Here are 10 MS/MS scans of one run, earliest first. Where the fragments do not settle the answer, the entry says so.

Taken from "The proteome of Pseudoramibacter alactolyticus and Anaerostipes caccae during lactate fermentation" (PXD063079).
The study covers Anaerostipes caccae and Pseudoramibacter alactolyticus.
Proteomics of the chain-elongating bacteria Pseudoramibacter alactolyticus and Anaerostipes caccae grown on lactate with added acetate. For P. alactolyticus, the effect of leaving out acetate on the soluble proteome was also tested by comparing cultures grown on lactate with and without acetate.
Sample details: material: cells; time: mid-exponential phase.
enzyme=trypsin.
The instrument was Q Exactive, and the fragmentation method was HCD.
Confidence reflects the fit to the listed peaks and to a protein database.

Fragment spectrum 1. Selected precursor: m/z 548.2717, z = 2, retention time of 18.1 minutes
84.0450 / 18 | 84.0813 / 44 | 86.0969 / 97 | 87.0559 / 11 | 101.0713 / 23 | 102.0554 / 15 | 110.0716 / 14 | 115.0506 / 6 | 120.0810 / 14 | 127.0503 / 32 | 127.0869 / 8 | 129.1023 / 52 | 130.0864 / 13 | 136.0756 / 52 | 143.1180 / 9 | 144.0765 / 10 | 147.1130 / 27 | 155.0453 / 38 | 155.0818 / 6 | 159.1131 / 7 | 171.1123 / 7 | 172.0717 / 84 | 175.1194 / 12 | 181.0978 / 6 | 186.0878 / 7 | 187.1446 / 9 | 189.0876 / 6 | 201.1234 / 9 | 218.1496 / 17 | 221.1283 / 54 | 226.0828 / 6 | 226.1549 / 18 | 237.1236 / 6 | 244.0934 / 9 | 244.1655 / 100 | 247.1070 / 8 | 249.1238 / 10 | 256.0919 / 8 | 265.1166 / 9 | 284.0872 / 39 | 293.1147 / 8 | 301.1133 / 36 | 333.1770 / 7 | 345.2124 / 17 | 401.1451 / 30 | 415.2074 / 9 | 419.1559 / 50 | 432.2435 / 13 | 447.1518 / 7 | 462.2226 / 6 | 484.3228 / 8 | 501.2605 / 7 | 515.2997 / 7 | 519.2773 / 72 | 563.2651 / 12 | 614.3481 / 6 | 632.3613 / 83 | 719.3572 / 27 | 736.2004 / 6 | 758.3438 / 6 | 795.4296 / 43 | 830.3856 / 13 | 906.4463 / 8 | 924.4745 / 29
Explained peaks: 84.0450 [immonium E-H2O], 84.0813 [immonium K-NH3], 86.0969 [immonium L/I], 87.0559 [immonium N], 102.0554 [immonium E], 129.1023 [y1-H2O], 130.0864 [y1-NH3], 136.0756 [immonium Y], 144.0765 [a2], 147.1130 [y1], 155.0453 [b2-NH3], 172.0717 [b2], 189.0876 [internal-ST], 201.1234 [internal-LS], 226.0828 [internal-NE-H2O], 226.1549 [y2-H2O], 244.0934 [internal-NE], 244.1655 [y2], 265.1166 [internal-EY-CO], 284.0872 [b3-NH3], 293.1147 [internal-EY], 301.1133 [b3], 345.2124 [y3], 432.2435 [y4], 447.1518 [b4-NH3], 501.2605 [y5-H2O], 519.2773 [y5], 614.3481 [y6-H2O], 632.3613 [y6], 795.4296 [y7], 906.4463 [y8-H2O], 924.4745 [y8]
Proposed peptide: GNEYLSSTPK (prob. 0.99)
Neutral mass: 1094.529 Da
Order taken from the database: G1-N2

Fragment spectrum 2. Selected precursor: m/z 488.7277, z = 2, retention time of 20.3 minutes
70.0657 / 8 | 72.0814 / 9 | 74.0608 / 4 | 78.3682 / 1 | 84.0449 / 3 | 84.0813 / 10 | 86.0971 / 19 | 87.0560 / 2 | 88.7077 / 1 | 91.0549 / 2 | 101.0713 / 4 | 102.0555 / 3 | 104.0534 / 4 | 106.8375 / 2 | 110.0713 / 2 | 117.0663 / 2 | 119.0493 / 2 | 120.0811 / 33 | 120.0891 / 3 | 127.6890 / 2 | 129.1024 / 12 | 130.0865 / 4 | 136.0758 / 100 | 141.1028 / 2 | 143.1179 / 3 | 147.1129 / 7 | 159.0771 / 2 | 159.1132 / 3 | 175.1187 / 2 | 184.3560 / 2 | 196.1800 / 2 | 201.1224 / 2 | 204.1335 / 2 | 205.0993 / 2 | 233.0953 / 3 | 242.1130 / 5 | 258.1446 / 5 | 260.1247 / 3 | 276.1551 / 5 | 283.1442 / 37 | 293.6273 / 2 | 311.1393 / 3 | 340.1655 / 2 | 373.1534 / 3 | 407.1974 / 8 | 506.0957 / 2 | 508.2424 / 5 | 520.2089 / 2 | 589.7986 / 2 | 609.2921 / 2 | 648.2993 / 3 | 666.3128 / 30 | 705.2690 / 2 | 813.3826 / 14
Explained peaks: 74.0608 [immonium T], 84.0449 [immonium E-H2O], 84.0813 [immonium K-NH3], 102.0555 [immonium E], 104.0534 [immonium M], 120.0811 [immonium F], 129.1024 [y1-H2O], 130.0865 [y1-NH3], 136.0758 [immonium Y], 147.1129 [y1], 159.0771 [internal-GT], 205.0993 [internal-FG], 233.0953 [internal-TM], 242.1130 [internal-GTT-H2O], 258.1446 [y2-H2O], 260.1247 [internal-GTT], 276.1551 [y2], 283.1442 [a2], 311.1393 [b2], 340.1655 [a3], 407.1974 [y3], 508.2424 [y4], 609.2921 [y5], 648.2993 [y6-H2O], 666.3128 [y6], 813.3826 [y7]
Proposed peptide: YFGTTMEK (prob. 0.99)
Neutral mass: 975.441 Da
Order taken from the database: none

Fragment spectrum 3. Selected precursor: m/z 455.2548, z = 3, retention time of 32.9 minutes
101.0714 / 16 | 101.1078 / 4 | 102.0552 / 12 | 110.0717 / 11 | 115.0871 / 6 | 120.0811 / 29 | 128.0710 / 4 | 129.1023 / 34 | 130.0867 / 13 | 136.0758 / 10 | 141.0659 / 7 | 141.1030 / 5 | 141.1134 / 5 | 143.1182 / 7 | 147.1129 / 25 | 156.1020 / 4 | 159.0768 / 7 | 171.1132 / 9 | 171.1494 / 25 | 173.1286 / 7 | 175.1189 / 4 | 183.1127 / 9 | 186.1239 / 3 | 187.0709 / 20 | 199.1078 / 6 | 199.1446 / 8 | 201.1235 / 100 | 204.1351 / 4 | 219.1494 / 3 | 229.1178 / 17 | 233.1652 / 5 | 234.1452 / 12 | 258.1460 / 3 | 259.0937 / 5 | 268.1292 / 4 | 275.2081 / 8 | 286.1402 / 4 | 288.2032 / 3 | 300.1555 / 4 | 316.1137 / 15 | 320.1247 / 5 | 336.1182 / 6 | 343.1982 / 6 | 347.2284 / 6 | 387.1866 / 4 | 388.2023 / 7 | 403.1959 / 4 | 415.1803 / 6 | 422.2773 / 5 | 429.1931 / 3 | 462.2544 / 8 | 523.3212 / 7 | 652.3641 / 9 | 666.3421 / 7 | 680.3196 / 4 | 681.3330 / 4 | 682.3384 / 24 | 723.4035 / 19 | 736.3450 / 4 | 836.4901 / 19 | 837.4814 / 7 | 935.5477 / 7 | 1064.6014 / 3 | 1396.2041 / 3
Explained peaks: 101.1078 [immonium K], 102.0552 [immonium E], 120.0811 [immonium F], 129.1023 [y1-H2O], 130.0867 [y1-NH3], 143.1182 [a2], 147.1129 [y1], 171.1132 [b2], 275.2081 [y2], 300.1555 [b3], 316.1137 [internal-GEE], 415.1803 [internal-GEEV], 422.2773 [y3], 429.1931 [b4], 523.3212 [y4], 652.3641 [y5], 723.4035 [y6], 836.4901 [y7], 935.5477 [y8], 1064.6014 [y9]
Proposed peptide: IGEEVLAETFKK (prob. 0.99)
Neutral mass: 1362.743 Da
Order taken from the database: I1-G2

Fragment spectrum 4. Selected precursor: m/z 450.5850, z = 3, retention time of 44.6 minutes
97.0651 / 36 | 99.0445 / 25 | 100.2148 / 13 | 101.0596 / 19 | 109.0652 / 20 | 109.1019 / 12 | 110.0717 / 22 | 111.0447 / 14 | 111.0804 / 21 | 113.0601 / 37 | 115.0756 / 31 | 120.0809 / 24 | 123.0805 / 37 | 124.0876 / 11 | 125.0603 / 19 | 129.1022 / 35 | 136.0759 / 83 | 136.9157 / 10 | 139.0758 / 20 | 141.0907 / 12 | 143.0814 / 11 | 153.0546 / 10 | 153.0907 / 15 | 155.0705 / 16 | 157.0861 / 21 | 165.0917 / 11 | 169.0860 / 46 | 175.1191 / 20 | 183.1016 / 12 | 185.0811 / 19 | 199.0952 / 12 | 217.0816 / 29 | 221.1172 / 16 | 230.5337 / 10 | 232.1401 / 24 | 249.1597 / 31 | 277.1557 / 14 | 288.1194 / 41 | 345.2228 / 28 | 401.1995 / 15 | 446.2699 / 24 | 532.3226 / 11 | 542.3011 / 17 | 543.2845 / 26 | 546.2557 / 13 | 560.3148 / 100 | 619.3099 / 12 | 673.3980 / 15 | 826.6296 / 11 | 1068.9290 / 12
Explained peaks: 136.0759 [immonium Y], 175.1191 [y1], 232.1401 [y2], 249.1597 [a2], 277.1557 [b2], 288.1194 [internal-SEA], 345.2228 [y3], 401.1995 [internal-LSEA], 446.2699 [y4], 542.3011 [y5-H2O], 543.2845 [y5-NH3], 546.2557 [b5-H2O], 560.3148 [y5], 673.3980 [y6]
Proposed peptide: YLSEALINTLGR (prob. 0.99)
Neutral mass: 1348.733 Da
Order taken from the database: Y1-L2, S3-L6

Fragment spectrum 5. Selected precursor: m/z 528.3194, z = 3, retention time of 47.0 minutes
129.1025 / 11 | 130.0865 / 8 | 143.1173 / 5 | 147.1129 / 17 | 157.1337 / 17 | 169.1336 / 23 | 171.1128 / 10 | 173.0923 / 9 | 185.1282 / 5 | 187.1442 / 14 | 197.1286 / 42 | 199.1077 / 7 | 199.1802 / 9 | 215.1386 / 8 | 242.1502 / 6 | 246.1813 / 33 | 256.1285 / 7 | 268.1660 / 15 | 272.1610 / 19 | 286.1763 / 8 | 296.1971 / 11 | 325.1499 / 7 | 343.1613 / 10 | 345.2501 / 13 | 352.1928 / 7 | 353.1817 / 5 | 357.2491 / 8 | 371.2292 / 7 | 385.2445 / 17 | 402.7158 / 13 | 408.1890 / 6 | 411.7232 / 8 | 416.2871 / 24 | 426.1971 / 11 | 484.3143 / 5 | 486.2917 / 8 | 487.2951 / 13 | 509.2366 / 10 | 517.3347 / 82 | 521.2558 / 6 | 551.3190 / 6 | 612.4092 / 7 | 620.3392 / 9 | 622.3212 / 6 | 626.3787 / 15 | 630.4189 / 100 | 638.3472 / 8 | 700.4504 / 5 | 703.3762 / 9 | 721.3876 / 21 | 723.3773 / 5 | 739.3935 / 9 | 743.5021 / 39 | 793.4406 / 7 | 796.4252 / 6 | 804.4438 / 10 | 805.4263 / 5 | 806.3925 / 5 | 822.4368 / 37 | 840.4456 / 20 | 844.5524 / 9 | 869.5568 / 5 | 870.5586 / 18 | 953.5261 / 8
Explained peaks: 129.1025 [y1-H2O], 130.0865 [y1-NH3], 143.1173 [internal-AV-CO], 147.1129 [y1], 169.1336 [a2], 171.1128 [internal-AV], 173.0923 [internal-TA], 187.1442 [internal-TL-CO], 197.1286 [b2], 199.1077 [internal-PT], 215.1386 [internal-TL], 246.1813 [y2], 256.1285 [internal-PTG], 268.1660 [internal-LTA-H2O], 272.1610 [internal-TAV], 286.1763 [internal-LTA], 296.1971 [b3], 343.1613 [internal-PTGS], 345.2501 [y3], 371.2292 [internal-TAVV], 385.2445 [internal-LTAV], 416.2871 [y4], 517.3347 [y5], 551.3190 [b6], 612.4092 [y6-H2O], 620.3392 [b7-H2O], 630.4189 [y6], 638.3472 [b7], 721.3876 [b8-H2O], 739.3935 [b8], 743.5021 [y7], 822.4368 [b9-H2O], 840.4456 [b9], 844.5524 [y8], 953.5261 [b10]
Proposed peptide: VPVPTGSTTLLTAVVK (prob. 0.98)
Neutral mass: 1581.936 Da
Order taken from the database: V1-P2, P4-G6

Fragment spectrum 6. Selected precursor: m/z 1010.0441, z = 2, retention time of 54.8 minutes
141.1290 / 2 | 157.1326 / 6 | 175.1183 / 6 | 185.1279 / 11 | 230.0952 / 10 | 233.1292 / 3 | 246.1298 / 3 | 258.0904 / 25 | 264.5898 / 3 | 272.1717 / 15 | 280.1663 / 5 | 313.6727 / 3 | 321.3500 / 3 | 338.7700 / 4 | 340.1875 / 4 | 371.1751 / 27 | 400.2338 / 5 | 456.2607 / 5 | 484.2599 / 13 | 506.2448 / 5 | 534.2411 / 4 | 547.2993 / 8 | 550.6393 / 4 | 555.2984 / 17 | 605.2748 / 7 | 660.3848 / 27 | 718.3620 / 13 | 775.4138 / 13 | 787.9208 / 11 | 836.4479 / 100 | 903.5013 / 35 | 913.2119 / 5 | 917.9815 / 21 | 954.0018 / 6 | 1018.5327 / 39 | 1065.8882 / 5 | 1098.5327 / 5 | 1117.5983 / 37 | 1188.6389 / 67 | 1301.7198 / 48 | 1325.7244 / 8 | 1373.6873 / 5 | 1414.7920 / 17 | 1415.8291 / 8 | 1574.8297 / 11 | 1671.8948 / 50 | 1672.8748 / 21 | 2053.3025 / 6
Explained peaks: 157.1326 [a2], 175.1183 [y1], 185.1279 [b2], 230.0952 [internal-PC[Carbamidomethyl]-CO], 258.0904 [internal-PC[Carbamidomethyl]], 272.1717 [y2], 371.1751 [internal-PC[Carbamidomethyl]L], 400.2338 [y3], 484.2599 [internal-PC[Carbamidomethyl]LL], 534.2411 [internal-YPC[Carbamidomethyl]L], 547.2993 [y4], 555.2984 [internal-PC[Carbamidomethyl]LLA], 605.2748 [b5], 660.3848 [y5], 718.3620 [b6], 775.4138 [y6], 787.9208 [y13++], 836.4479 [y14++], 903.5013 [y7], 917.9815 [y15++], 1018.5327 [y8], 1117.5983 [y9], 1188.6389 [y10], 1301.7198 [y11], 1414.7920 [y12], 1574.8297 [y13], 1671.8948 [y14]
Proposed peptide: IAYPC[Carbamidomethyl]LLAVDKDIFQPR (prob. 0.99)
Neutral mass: 2018.074 Da
Order taken from the database: I1-A2

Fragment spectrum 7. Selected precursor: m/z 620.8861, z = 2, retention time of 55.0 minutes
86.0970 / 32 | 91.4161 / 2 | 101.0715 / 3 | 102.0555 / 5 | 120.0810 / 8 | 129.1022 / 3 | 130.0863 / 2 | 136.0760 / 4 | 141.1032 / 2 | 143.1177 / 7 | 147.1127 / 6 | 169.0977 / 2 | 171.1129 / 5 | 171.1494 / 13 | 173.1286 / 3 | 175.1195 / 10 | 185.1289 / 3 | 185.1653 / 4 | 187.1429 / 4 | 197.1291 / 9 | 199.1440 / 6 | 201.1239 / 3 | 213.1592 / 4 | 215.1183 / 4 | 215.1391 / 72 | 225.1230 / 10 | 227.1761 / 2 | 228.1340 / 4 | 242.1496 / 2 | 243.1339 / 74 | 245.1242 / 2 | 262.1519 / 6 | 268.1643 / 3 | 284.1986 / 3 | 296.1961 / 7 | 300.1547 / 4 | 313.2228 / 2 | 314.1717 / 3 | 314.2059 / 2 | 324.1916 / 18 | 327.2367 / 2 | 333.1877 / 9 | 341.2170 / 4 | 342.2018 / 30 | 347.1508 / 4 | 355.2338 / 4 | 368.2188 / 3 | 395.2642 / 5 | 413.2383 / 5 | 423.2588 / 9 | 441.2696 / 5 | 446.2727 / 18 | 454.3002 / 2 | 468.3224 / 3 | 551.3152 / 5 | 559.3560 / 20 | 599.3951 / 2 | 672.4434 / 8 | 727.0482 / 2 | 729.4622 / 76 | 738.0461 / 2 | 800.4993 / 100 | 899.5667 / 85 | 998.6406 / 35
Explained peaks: 86.0970 [immonium L/I], 102.0555 [a1], 143.1177 [internal-VA-CO], 171.1129 [internal-VA], 171.1494 [internal-VV-CO], 175.1195 [y1], 185.1289 [internal-LA], 185.1653 [internal-LV-CO], 199.1440 [internal-VV], 213.1592 [internal-LV], 215.1391 [a2], 225.1230 [b2-H2O], 227.1761 [internal-LL], 228.1340 [internal-VAG], 242.1496 [internal-AGL], 243.1339 [b2], 245.1242 [y2-NH3], 262.1519 [y2], 284.1986 [internal-GLL], 314.2059 [a3], 324.1916 [b3-H2O], 333.1877 [y3], 341.2170 [internal-VAGL], 342.2018 [b3], 355.2338 [internal-AGLL], 423.2588 [b4-H2O], 441.2696 [b4], 446.2727 [y4], 551.3152 [b6-H2O], 559.3560 [y5], 672.4434 [y6], 729.4622 [y7], 800.4993 [y8], 899.5667 [y9], 998.6406 [y10]
Proposed peptide: ELVVAGLLLASR (prob. 0.99)
Neutral mass: 1239.758 Da
Order taken from the database: E1-L2

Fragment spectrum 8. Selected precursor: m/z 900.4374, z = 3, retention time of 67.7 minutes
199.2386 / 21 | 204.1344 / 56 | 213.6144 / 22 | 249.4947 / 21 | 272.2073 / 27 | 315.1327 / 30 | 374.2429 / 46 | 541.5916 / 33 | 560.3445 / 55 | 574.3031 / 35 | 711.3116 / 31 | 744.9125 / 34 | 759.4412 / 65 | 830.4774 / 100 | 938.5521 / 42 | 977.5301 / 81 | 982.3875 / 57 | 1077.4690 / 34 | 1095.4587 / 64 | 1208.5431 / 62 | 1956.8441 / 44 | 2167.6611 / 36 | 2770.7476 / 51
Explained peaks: 204.1344 [y2], 315.1327 [internal-EAN], 374.2429 [y4], 560.3445 [y6], 759.4412 [y8], 830.4774 [y9], 977.5301 [y10], 982.3875 [b9], 1077.4690 [b10-H2O], 1095.4587 [b10], 1208.5431 [b11]
Proposed peptide: TGMSIDDFDLIEANEAFAAQSVAVGK (prob. 0.90)
Neutral mass: 2698.290 Da
Order taken from the database: T1-D9, E12-A16, A19-Q20, S21-V22, A23-V24, G25-K26

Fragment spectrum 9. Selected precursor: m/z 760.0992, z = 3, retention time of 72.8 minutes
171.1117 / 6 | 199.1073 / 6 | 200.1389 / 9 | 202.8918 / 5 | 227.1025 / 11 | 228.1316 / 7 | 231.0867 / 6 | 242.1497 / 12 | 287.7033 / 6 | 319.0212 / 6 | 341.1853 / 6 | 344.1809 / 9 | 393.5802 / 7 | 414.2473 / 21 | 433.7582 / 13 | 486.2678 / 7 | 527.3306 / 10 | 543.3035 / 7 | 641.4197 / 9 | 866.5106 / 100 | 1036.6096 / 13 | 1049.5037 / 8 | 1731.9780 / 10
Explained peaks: 171.1117 [internal-GL], 199.1073 [internal-PE-CO], 227.1025 [internal-PE], 242.1497 [b2], 414.2473 [y4], 433.7582 [y8++], 486.2678 [internal-PLFQ], 527.3306 [y5], 866.5106 [y8], 1036.6096 [y10]
Proposed peptide: IQIDSSLPLFQGLPEIIPAAR (prob. 0.90)
Neutral mass: 2277.276 Da
Order taken from the database: I1-Q2, I3-Q11, G12-L13, P14-I16, P18-R21

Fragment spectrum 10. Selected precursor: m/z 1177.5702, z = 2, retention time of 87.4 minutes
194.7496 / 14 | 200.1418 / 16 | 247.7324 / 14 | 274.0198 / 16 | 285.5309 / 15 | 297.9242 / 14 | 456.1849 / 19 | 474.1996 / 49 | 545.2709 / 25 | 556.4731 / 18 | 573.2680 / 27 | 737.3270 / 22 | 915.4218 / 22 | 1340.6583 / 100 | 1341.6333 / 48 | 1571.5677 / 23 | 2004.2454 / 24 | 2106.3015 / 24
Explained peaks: 456.1849 [b4-H2O], 474.1996 [b4], 545.2709 [a5], 573.2680 [b5], 915.4218 [b8], 1340.6583 [y11]
Proposed peptide: [Gln->pyro-Glu]-QQSFVVNEVPYFIDWIDGSK (prob. 0.60) or another sequence or form (prob. 0.40)
Neutral mass: 2353.126 Da